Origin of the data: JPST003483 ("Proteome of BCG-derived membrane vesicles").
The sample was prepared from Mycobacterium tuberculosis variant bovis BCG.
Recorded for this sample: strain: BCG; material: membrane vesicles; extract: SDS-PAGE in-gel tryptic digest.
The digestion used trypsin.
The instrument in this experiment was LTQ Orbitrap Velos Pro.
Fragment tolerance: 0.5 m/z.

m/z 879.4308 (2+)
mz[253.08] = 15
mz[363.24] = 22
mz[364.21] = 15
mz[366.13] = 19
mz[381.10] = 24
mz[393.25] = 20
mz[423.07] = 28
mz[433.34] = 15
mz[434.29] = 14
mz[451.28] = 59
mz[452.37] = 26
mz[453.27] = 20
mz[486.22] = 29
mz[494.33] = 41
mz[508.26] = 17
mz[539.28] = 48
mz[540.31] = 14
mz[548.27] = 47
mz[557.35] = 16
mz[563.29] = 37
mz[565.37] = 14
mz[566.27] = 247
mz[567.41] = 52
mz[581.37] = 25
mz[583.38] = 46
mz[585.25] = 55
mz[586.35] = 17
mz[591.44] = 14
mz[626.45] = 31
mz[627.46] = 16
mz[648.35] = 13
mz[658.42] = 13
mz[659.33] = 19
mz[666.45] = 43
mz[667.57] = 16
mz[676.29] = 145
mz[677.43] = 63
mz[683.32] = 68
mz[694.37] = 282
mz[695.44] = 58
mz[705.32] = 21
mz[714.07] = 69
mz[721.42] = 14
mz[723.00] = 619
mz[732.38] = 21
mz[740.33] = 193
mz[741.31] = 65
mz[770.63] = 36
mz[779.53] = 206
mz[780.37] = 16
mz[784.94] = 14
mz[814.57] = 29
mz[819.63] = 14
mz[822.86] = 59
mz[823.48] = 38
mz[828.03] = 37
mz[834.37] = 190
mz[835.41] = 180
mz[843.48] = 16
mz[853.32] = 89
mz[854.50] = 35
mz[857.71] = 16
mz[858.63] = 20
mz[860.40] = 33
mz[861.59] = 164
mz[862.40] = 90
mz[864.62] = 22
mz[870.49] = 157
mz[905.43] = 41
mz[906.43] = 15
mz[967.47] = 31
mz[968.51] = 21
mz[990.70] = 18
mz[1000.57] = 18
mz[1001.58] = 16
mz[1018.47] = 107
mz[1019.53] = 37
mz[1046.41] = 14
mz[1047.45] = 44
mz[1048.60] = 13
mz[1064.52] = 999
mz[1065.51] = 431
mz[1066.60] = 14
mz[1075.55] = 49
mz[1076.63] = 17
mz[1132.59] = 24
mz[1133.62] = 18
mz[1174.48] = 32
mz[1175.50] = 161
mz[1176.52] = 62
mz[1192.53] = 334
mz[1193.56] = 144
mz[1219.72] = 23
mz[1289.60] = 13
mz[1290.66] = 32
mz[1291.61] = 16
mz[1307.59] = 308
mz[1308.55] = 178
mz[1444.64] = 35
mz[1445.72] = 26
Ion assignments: 1064.52 [y11], 723.00 [y14^2], 1065.51 [y11 13C], 1192.53 [y12], 1307.59 [y13], 694.37 [b6], 566.27 [b5], 779.53 [y15^2], 740.33 [y8], 1308.55 [y13 13C], 1175.50 [y12-17], 870.49 [precursor-18^2], 676.29 [b6-18], 1193.56 [y12 13C], 1018.47 [b9], 853.32 [y9], 683.32 [y7], 741.31 [y8 13C], 1176.52 [y12-17 13C], 822.86 [y16^2], 451.28 [b4], 695.44 [b6 13C], 567.41 [b5 13C], 1075.55 [b10], 539.28 [y5], 548.27 [b5-18], 1047.45 [y11-17], 666.45 [a6], 905.43 [b8], 1019.53 [b9 13C], 854.50 [y9 13C], 1444.64 [y14], 1174.48 [y12-18], 1290.66 [y13-17], 967.47 [y10], 1445.72 [y14 13C], 1132.59 [b11], 1219.72 [b12], 968.51 [y10 13C], 1133.62 [b11 13C], 1076.63 [b10 13C], 1291.61 [y13-17 13C], 906.43 [b8 13C], 540.31 [y5 13C], 1048.60 [y11-17 13C]
Best hit: LSIHDQPNLGGSGGYSR, confident
Elemental formula: C74H116N24O26 | Precursor mass error: -1.3 ppm | Bonds covered: 12 of 16 | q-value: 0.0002 | Protein's organism: Mycobacterium tuberculosis | Precursor neutral mass: 1756.847 Da | Order not fixed by the main ion series: G13-R17